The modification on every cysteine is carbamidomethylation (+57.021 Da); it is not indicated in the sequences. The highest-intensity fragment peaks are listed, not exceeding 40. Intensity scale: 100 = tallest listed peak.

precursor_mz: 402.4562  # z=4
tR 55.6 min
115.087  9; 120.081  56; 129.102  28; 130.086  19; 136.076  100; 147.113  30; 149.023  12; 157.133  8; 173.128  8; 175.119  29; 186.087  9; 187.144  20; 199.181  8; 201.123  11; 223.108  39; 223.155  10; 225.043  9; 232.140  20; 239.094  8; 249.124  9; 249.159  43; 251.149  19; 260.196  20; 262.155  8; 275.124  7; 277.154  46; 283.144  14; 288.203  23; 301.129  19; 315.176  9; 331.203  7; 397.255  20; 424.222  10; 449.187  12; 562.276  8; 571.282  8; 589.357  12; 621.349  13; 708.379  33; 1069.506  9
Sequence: IYFPQSYSSHHLK (99%)
Modifications: none | Formula: C76H107N19O20 | Precursor mass error: +1.1 ppm | Cleavages seen: 7 of 12 | Residues whose order the peaks leave open: I1-Y2, P4-Y7, S9-H10
Ion assignments: [(147.113, "y1 +K"), (260.196, "y2 +L"), (397.255, "y3 +H"), (621.349, "y5 +SH"), (708.379, "y6 +S"), (277.154, "b2 +IY"), (424.222, "b3 +F"), (129.102, "y1-H2O"), (130.086, "y1-NH3"), (1069.506, "y9-NH3"), (249.159, "a2"), (223.155, "int HL-CO"), (251.149, "int HL"), (275.124, "int HH"), (449.187, "int SSHH"), (120.081, "imm(F)"), (136.076, "imm(Y)")]

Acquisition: Species sampled: Schistosoma mansoni. Experimental condition: material: male posterior third (back end); time: adult, 45 days after mouse infection; sex: male. The protease used was trypsin.